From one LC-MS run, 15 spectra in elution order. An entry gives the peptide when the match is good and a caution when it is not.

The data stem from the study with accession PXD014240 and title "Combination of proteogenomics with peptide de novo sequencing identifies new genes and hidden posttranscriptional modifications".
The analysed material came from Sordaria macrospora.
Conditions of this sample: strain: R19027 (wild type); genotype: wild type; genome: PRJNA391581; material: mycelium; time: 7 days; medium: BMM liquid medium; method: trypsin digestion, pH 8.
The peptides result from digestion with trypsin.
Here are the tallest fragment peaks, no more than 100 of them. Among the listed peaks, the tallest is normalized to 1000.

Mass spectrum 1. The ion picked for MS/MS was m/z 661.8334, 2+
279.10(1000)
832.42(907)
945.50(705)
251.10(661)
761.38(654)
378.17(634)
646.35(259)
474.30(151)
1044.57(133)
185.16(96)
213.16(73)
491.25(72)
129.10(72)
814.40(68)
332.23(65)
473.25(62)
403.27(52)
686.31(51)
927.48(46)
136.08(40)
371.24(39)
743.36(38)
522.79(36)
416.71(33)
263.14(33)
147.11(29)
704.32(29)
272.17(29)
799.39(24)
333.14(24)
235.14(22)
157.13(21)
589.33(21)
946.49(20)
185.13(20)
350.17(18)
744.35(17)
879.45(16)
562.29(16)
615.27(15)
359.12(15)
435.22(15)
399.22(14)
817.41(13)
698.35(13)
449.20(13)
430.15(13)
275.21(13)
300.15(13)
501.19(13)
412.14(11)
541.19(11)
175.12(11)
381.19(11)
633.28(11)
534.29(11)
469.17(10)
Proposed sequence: DYVLAN(deam)GDAAGKK
Confidence in the match: 0.99
Formula: C57H91N15O21 | Protein: MSC1 protein (SMACR_07332, A0A8S8ZCX6)
Fragment annotation:
147.11 y1
275.21 y2
332.23 y3
403.27 y4
474.30 y5
589.33 y6
646.35 y7
761.38 y8
381.19 y8++
832.42 y9
416.71 y9++
945.50 y10
473.25 y10++
1044.57 y11
522.79 y11++
279.10 b2
378.17 b3
491.25 b4
562.29 b5
129.10 y1-H2O
743.36 y8-H2O
744.35 y8-NH3
814.40 y9-H2O
927.48 y10-H2O
251.10 a2
350.17 a3
534.29 a5
157.13 internal LA-CO
185.13 internal LA
185.16 internal VL-CO
213.16 internal VL
235.14 internal YV-CO
263.14 internal YV
300.15 internal LAN(deam)
359.12 internal AN(deam)GD
399.22 internal VLAN(deam)
136.08 imm. Y

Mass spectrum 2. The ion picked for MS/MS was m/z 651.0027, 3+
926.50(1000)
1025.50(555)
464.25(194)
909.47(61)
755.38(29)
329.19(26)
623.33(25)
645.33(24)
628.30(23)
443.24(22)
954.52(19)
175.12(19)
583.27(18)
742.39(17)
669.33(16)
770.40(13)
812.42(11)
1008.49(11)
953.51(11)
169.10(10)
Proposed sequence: ATNRPEQLDPALC(cam)RPGR
Confidence in the match: 0.90
Formula: C80H135N29O26S | Protein: CDC48 protein (SMACR_00109, A0A8S8ZNS3) | Peptide ends: one end was not made by the enzyme
Fragment annotation:
175.12 y1
329.19 y3
645.33 y5
926.50 y8
443.24 b4
669.33 b6
1025.50 b9
628.30 y5-NH3
812.42 y7-NH3
909.47 y8-NH3
169.10 internal PA
583.27 internal PEQLD

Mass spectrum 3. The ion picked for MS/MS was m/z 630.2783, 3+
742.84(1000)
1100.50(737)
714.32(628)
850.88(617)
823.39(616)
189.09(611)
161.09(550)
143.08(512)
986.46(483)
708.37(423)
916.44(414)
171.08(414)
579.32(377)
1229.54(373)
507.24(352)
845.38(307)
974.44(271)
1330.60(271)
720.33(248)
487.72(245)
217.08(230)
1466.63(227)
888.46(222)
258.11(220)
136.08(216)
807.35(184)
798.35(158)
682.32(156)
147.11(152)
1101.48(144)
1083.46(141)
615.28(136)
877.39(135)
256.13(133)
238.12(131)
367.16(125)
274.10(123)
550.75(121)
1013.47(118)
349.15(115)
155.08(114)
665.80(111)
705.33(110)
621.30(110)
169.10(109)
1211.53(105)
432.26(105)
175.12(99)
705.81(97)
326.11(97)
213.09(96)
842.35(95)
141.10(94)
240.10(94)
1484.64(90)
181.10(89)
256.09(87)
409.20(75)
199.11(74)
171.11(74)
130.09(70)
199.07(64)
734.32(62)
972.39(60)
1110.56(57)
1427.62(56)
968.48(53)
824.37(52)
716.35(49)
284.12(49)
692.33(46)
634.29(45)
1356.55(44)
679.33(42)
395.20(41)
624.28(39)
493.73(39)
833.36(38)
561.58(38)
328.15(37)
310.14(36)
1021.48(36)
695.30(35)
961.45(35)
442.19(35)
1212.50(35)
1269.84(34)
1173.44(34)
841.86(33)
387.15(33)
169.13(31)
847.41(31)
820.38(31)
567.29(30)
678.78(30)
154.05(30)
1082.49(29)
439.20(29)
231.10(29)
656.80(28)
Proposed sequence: STSEGPTENYDEFREK
Confidence in the match: 0.99
Formula: C79H117N21O33 | Protein: Cofilin (SMACR_12757, A0A8S9A0L3) | Peptide ends: one end was not made by the enzyme
Fragment annotation:
147.11 y1
432.26 y3
579.32 y4
708.37 y5
823.39 y6
986.46 y7
493.73 y7++
1100.50 y8
550.75 y8++
1229.54 y9
615.28 y9++
1330.60 y10
665.80 y10++
1427.62 y11
714.32 y11++
742.84 y12++
850.88 y14++
189.09 b2
130.09 y1-NH3
1082.49 y8-H2O
1083.46 y8-NH3
1211.53 y9-H2O
656.80 y10-H2O++
705.33 y11-H2O++
705.81 y11-NH3++
1466.63 y12-H2O
734.32 y12-NH3++
841.86 y14-H2O++
842.35 y14-NH3++
171.08 b2-H2O
258.11 b3-H2O
387.15 b4-H2O
161.09 a2
624.28 precursor-H2O+++
155.08 internal GP
171.11 internal PT-CO
181.10 internal PT-H2O
199.07 internal SE-H2O
199.11 internal PT
213.09 internal TE-H2O
217.08 internal SE
231.10 internal TE
238.12 internal GPT-H2O
256.09 internal SEG-H2O
256.13 internal GPT
274.10 internal SEG
284.12 internal EGP
310.14 internal PTE-H2O
328.15 internal PTE
442.19 internal PTEN
136.08 imm. Y

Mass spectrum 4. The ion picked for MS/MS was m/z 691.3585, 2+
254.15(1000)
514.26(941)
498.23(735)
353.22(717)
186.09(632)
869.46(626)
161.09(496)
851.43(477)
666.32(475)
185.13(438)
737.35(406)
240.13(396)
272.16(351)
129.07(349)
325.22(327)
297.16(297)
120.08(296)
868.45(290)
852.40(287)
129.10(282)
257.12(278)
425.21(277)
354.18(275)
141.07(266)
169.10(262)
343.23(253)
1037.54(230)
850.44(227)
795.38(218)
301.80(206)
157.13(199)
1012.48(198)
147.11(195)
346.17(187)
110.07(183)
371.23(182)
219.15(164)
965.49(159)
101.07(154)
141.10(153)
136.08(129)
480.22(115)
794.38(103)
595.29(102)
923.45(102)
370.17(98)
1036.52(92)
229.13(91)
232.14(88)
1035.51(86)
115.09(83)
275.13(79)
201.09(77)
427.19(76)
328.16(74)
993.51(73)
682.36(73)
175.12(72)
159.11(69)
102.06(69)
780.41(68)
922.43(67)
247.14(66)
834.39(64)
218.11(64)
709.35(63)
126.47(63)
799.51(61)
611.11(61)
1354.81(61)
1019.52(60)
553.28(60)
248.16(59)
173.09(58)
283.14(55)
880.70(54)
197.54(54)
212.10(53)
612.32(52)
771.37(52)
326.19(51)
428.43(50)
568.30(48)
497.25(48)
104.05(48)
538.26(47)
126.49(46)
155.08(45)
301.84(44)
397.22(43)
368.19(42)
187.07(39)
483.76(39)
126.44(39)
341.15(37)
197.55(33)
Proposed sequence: LASVPSGGAGAPAAGGAA
Confidence in the match: 0.99
Formula: C58H96N18O21 | Protein: 60S acidic ribosomal protein P2 (SMACR_00256, A0A8S9A4E6) | Peptide ends: one end was not made by the enzyme
Fragment annotation:
161.09 y2
218.11 y3
275.13 y4
346.17 y5
514.26 y7
185.13 b2
272.16 b3
371.23 b4
868.45 b11
965.49 b12
257.12 y4-H2O
254.15 b3-H2O
353.22 b4-H2O
850.44 b11-H2O
157.13 a2
343.23 a4
682.36 precursor-H2O++
186.09 internal GGA
240.13 internal APA
297.16 internal AGAP
354.18 internal PAAGG
370.17 internal PSGGA
425.21 internal PAAGGA
427.19 internal PSGGAG

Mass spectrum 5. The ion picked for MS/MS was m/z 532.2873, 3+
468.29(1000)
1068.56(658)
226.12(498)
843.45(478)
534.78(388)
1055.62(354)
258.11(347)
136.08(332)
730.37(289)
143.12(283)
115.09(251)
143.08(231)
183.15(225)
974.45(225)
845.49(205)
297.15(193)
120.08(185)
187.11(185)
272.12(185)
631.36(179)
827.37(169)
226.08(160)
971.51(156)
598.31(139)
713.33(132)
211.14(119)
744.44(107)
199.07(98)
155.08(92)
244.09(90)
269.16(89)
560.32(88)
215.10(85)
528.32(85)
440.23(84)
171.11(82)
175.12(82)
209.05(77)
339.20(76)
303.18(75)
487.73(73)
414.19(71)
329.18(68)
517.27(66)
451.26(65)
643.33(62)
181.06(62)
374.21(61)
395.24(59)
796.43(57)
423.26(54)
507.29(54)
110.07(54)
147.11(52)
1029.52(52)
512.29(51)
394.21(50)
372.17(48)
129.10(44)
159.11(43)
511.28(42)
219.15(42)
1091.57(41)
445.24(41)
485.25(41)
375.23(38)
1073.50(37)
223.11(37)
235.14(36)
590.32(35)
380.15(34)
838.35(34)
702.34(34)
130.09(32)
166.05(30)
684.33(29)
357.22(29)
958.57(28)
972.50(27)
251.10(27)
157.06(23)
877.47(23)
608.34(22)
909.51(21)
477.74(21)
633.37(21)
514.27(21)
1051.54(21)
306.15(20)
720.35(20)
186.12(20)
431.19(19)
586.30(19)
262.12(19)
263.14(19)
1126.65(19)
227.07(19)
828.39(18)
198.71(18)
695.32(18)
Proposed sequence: ENPGAAPLTIAHYIK
Confidence in the match: 0.90
Formula: C73H115N19O21 | Protein: Probable glucan endo-1,3-beta-glucosidase eglC (SMACR_00971, A0A8S8ZLF7)
Fragment annotation:
147.11 y1
423.26 y3
560.32 y4
631.36 y5
744.44 y6
845.49 y7
958.57 y8
1055.62 y9
528.32 y9++
1126.65 y10
451.26 y13+++
244.09 b2
129.10 y1-H2O
130.09 y1-NH3
226.08 b2-H2O
227.07 b2-NH3
380.15 b4-H2O
110.07 imm. H
136.08 imm. Y

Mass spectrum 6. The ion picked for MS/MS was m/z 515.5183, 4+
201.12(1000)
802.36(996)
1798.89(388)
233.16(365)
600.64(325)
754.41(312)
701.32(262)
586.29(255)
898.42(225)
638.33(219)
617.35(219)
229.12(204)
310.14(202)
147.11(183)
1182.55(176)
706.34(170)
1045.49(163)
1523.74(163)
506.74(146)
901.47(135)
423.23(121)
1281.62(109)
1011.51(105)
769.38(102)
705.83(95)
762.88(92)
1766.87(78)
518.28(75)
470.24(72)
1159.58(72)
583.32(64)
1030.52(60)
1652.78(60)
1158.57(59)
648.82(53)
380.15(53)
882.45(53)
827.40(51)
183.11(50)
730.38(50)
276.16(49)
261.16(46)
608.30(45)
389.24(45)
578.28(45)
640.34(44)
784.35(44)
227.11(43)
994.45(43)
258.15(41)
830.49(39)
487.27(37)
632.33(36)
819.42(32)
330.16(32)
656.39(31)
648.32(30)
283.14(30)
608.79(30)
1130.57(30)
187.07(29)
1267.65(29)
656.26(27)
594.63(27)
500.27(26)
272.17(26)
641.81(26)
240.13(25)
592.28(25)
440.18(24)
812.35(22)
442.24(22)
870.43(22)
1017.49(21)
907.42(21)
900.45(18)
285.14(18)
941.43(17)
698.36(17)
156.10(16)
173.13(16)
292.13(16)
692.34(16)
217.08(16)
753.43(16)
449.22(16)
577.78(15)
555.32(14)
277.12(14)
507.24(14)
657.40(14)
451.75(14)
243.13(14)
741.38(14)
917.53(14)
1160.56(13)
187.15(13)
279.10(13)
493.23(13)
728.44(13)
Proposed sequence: FLSRPEIGEEFHVELEK
Confidence in the match: 0.99
Formula: C94H143N23O29 | Protein: Pyruvate carboxylase (SMACR_05967, A0A8S8ZUM7) | Peptide ends: one end was not made by the enzyme
Fragment annotation:
147.11 y1
276.16 y2
389.24 y3
518.28 y4
617.35 y5
754.41 y6
901.47 y7
1030.52 y8
1159.58 y9
608.79 y10++
1798.89 y15
261.16 b2
730.38 b6
1158.57 b10
258.15 y2-H2O
500.27 y4-H2O
507.24 y8-NH3++
769.38 y13-H2O++
487.27 b4-NH3
442.24 b8-NH3++
1523.74 b13-H2O
762.88 b13-NH3++
1652.78 b14-H2O
827.40 b14-NH3++
1766.87 b15-NH3
233.16 a2
470.24 internal SRPE

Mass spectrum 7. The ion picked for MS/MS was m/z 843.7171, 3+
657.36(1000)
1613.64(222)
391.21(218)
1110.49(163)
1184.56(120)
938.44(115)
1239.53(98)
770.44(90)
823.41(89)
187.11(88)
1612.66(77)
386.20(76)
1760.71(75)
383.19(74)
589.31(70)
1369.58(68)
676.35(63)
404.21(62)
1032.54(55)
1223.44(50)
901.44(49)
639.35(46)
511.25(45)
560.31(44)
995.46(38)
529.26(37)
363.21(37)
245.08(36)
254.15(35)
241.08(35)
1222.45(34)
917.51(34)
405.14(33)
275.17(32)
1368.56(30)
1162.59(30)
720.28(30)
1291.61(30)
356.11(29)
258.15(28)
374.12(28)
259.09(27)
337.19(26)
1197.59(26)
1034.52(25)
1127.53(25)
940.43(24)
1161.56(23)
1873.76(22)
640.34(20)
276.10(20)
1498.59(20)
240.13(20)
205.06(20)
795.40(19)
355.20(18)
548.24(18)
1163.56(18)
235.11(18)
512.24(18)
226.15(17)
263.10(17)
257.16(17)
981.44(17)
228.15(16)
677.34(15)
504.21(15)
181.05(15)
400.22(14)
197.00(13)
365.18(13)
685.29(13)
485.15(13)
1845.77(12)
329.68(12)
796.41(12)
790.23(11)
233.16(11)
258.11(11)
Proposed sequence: RAYPTSFN(deam)GDEEEDFIPGVEQK
Confidence in the match: 0.99
Formula: C111H161N27O41 | Protein: Glycogen [starch] synthase (SMACR_06646, A0A8S8ZZL8)
Fragment annotation:
275.17 y2
404.21 y3
560.31 y5
657.36 y6
770.44 y7
917.51 y8
1032.54 y9
1161.56 y10
228.15 b2
391.21 b3
589.31 b5
676.35 b6
823.41 b7
938.44 b8
995.46 b9
1110.49 b10
1239.53 b11
1368.56 b12
1612.66 b14
257.16 y2-H2O
258.15 y2-NH3
386.20 y3-H2O
639.35 y6-H2O
363.21 a3
235.11 internal AY
241.08 internal EE-H2O
245.08 internal DE
254.15 internal PGV
258.11 internal EQ
259.09 internal EE
263.10 internal FN(deam)
356.11 internal DEE-H2O
374.12 internal DEE
383.19 internal PGVE
511.25 internal PGVEQ
548.24 internal PTSFN(deam)

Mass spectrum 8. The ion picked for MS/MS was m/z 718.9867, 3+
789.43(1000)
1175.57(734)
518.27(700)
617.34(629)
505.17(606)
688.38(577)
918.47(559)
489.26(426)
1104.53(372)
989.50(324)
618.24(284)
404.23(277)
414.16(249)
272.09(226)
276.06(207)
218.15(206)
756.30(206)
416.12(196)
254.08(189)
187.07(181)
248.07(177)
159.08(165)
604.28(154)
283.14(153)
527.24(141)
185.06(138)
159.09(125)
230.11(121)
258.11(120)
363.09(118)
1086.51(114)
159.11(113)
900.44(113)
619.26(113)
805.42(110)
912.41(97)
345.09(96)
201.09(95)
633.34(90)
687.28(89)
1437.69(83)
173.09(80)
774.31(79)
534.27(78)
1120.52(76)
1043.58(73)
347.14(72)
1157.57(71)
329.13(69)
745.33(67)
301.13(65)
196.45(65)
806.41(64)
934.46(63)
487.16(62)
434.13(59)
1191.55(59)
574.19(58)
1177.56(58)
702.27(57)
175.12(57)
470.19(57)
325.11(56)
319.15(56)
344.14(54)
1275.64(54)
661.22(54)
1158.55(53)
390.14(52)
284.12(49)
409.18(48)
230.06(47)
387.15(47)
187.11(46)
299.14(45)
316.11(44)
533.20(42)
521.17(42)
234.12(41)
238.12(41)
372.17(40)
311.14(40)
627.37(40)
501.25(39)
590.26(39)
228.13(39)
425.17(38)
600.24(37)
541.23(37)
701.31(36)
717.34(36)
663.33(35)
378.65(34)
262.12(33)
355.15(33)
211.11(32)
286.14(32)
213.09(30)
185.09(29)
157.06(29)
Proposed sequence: unidentified

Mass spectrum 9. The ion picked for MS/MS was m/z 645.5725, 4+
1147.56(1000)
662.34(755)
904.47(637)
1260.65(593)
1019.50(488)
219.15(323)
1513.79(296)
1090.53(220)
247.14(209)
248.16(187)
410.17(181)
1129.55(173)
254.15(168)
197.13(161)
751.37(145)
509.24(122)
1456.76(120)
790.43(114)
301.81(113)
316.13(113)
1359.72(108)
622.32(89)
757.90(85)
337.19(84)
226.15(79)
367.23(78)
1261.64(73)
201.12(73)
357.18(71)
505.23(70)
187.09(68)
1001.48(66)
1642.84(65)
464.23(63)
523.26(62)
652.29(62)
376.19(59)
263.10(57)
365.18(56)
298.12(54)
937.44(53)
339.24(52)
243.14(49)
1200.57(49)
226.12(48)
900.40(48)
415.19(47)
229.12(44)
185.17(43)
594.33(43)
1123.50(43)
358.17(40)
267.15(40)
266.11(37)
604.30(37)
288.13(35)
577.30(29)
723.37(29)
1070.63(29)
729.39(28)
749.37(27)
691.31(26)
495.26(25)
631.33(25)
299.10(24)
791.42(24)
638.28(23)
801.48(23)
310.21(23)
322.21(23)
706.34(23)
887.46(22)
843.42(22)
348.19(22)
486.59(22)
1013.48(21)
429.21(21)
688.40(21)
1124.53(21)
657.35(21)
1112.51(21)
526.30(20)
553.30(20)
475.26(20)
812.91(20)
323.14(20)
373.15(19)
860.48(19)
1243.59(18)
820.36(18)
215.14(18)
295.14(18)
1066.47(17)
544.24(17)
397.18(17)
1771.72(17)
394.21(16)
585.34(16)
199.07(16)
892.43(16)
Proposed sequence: VFFDIEWEGPVLGAN(deam)NKPTSETK
Confidence in the match: 0.95
Formula: C118H175N27O38 | Protein: Peptidyl-prolyl cis-trans isomerase (SMACR_01404, A0A8S8ZUD7)
Fragment annotation:
248.16 y2
464.23 y4
662.34 y6
790.43 y7
904.47 y8
1019.50 y9
1090.53 y10
1147.56 y11
1260.65 y12
1359.72 y13
1456.76 y14
1513.79 y15
1642.84 y16
247.14 b2
394.21 b3
509.24 b4
622.32 b5
751.37 b6
937.44 b7
1066.47 b8
1123.50 b9
887.46 y8-NH3
1001.48 y9-H2O
1129.55 y11-H2O
812.91 y16-H2O++
219.15 a2
594.33 a5
723.37 a6
197.13 internal PV
201.12 internal DI-CO
215.14 internal IE-CO
226.15 internal KP
229.12 internal DI
243.14 internal IE
254.15 internal GPV
263.10 internal FD
267.15 internal FF-CO
288.13 internal EW-CO
295.14 internal FF
298.12 internal EW-H2O
310.21 internal PVL
316.13 internal EW
357.18 internal LGAN(deam)
367.23 internal GPVL
373.15 internal WEG
376.19 internal FDI
410.17 internal FFD
415.19 internal PTSE
429.21 internal IEW
505.23 internal FDIE
523.26 internal FFDI
544.24 internal DIEW
553.30 internal PVLGAN(deam)

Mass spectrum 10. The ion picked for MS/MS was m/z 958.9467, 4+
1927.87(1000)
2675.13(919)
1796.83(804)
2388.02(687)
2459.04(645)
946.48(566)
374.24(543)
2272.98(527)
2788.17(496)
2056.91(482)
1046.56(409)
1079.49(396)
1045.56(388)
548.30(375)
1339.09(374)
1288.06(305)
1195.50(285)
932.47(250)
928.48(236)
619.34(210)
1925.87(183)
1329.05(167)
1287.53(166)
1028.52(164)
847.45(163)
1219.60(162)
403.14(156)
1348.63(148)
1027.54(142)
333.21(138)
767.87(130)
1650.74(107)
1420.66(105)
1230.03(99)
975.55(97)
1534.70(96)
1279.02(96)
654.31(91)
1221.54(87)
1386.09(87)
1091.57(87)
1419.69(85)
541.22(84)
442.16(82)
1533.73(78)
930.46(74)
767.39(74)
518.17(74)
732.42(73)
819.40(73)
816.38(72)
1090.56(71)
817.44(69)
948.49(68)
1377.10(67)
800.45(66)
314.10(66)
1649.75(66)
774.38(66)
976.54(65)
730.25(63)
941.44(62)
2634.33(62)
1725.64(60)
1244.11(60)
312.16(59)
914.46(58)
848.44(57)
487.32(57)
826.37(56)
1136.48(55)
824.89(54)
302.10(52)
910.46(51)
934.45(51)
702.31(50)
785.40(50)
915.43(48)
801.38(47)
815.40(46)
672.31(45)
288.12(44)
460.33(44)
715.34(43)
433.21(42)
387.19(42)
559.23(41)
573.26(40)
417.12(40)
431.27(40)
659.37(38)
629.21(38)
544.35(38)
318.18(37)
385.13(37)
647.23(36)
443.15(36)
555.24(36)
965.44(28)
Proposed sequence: IIFLGDGTEVLTDADDTEMFDN(deam)AEEDKDLASQVSK
Confidence in the match: 0.95
Formula: C163H254N38O66S | Protein: Protein phosphatase 2C homolog 2 (SMACR_06516, A0A8S8ZGC1)
Fragment annotation:
333.21 y3
548.30 y5
619.34 y6
732.42 y7
847.45 y8
975.55 y9
1090.56 y10
1219.60 y11
1419.69 y13
1534.70 y14
767.87 y14++
1649.75 y15
1796.83 y16
1927.87 y17
2056.91 y18
1079.49 y19++
2272.98 y20
2388.02 y21
2459.04 y22
1230.03 y22++
1287.53 y23++
2675.13 y24
2788.17 y25
374.24 b3
487.32 b4
544.35 b5
659.37 b6
817.44 b8
946.48 b9
1045.56 b10
816.38 y15-H2O++
1279.02 y23-NH3++
1329.05 y24-H2O++
1386.09 y25-NH3++
928.48 b9-H2O
1027.54 b10-H2O
288.12 internal GTE
318.18 internal FLG
403.14 internal DGTE
417.12 internal DADD
431.27 internal IFLG
1091.57 y10 M+1
1650.74 y15 M+1

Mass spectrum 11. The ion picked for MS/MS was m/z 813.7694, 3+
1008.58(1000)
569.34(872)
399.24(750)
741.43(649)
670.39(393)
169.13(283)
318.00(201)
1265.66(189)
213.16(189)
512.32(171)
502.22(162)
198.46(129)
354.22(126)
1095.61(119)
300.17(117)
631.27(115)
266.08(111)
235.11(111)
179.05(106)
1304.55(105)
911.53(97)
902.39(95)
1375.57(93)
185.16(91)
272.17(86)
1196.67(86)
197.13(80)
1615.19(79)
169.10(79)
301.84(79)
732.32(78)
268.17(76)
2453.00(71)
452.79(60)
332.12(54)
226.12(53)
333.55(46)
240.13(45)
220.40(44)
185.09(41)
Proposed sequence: VLWLPAFGEETTSPVAATPIRPS
Confidence in the match: 0.90
Formula: C113H175N27O33 | Protein: MSP domain-containing protein (SMACR_05523, A0A8S9A087) | Peptide ends: one end was not made by the enzyme
Fragment annotation:
569.34 y5
670.39 y6
741.43 y7
911.53 y9
1008.58 y10
1095.61 y11
1196.67 y12
213.16 b2
399.24 b3
512.32 b4
185.09 y2-H2O
185.16 a2
169.10 internal PA
169.13 internal PV-CO
197.13 internal PV
268.17 internal PVA
631.27 internal PAFGEE

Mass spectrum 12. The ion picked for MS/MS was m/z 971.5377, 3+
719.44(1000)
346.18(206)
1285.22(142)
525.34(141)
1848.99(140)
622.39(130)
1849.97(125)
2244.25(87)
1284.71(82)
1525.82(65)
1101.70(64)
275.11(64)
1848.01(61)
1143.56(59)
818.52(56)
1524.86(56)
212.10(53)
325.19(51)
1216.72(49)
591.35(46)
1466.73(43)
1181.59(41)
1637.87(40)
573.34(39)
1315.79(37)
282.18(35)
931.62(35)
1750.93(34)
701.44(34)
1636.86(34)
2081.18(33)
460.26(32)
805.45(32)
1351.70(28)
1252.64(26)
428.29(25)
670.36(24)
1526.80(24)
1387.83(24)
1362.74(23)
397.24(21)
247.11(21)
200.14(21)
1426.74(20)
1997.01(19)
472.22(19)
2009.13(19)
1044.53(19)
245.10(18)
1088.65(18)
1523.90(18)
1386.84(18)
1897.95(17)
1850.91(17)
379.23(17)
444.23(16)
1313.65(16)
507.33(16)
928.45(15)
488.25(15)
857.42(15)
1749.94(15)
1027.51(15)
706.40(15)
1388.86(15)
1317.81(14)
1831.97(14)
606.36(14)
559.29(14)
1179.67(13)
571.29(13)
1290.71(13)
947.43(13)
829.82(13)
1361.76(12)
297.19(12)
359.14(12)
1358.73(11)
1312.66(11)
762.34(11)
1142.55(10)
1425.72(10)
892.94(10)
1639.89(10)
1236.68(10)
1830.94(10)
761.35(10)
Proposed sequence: VVM(ox)PNIYASN(deam)GLIHAVDGILVPPPPALK
Confidence in the match: 0.90
Formula: C135H218N32O37S | Protein: FAS1 domain-containing protein (SMACR_01367, A0A8S8ZUV7)
Fragment annotation:
428.29 y4
525.34 y5
622.39 y6
719.44 y7
818.52 y8
1101.70 y11
1216.72 y12
1315.79 y13
1386.84 y14
1523.90 y15
2009.13 y20
346.18 b3
670.36 b6
282.18 b3-CH4SO
379.23 b4-CH4SO
606.36 b6-CH4SO
1850.91 b18-H2O
212.10 internal PN
245.10 internal M(ox)P
247.11 internal VM(ox)
325.19 internal PNI
359.14 internal M(ox)PN
460.26 internal PPPPA
472.22 internal M(ox)PNI
488.25 internal PNIY
559.29 internal PNIYA
573.34 internal PPPPAL

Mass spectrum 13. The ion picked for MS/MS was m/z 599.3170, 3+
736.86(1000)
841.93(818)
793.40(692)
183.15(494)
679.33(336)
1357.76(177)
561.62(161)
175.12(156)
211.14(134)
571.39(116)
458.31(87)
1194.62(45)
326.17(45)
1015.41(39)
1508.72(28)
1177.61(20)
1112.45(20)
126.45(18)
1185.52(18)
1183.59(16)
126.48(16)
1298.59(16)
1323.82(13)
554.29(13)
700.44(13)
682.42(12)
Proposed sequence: IPIDYSWAQELGLIR with a sodium ion in place of a proton (+21.982 Da); the site is not settled
Confidence in the match: 0.90
Protein: ATP citrate synthase (acl1, A0A8S8ZNB4)
Fragment annotation:
175.12 y1
458.31 y4
571.39 y5
554.29 y9++
1194.62 y10
736.86 y12++
793.40 y13++
841.93 y14++
561.62 y14+++
211.14 b2
183.15 a2
326.17 internal PID

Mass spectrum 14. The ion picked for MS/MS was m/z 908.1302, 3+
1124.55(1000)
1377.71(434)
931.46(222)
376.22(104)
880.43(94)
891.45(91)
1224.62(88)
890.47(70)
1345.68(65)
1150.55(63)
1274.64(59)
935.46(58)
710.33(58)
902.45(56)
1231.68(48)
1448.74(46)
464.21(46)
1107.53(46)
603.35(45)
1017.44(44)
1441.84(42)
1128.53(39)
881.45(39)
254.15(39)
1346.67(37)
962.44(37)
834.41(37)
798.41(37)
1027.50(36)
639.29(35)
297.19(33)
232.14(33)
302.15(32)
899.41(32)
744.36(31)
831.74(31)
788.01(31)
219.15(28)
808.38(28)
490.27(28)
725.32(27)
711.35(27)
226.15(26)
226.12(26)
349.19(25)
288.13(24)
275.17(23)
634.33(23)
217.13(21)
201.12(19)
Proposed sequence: LKN(deam)GYGNQWLVAPGVPFGLAFMGER
Confidence in the match: 0.75
Close rivals: something else [0.25]
Fragment annotation:
639.29 y5
710.33 y6
880.43 y8
1027.50 y9
1124.55 y10
1377.71 y13
1448.74 y14
634.33 b6
1274.64 b11
1345.68 b12
1107.53 y10-NH3
902.45 precursor-NH3+++
226.12 internal APG
254.15 internal PGV
302.15 internal PFG
464.21 internal KN(deam)GY

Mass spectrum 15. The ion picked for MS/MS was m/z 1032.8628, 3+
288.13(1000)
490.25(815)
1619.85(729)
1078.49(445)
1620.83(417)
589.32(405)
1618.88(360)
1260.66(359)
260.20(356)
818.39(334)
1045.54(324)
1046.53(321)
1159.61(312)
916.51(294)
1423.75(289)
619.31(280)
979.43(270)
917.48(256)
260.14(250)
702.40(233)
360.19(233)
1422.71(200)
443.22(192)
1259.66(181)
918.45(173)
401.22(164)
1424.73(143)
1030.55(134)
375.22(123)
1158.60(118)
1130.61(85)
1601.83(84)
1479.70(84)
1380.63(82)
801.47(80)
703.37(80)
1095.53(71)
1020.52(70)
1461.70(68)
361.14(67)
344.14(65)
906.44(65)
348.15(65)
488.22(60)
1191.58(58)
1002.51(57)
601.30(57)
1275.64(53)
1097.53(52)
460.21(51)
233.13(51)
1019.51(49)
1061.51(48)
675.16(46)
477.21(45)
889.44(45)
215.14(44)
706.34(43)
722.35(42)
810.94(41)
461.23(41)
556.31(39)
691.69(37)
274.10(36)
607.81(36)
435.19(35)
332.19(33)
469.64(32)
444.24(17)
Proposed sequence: TWLPYSSALSSGEVPVYTLEDVLVN(deam)DIK
Confidence in the match: 0.99
Formula: C142H218N30O47 | Protein: 5-hydroxyisourate hydrolase (SMACR_04493, A0A8S9A055)
Fragment annotation:
260.20 y2
375.22 y3
490.25 y4
589.32 y5
702.40 y6
801.47 y7
916.51 y8
1045.54 y9
1259.66 y11
1422.71 y12
1618.88 y14
288.13 b2
401.22 b3
906.44 b8
1019.51 b9
1601.83 y14-NH3
1030.55 y19-H2O++
260.14 a2
215.14 internal TL
274.10 internal SGE
344.14 internal EDV
348.15 internal PYS
360.19 internal PVY
361.14 internal SSGE
619.31 internal PYSSAL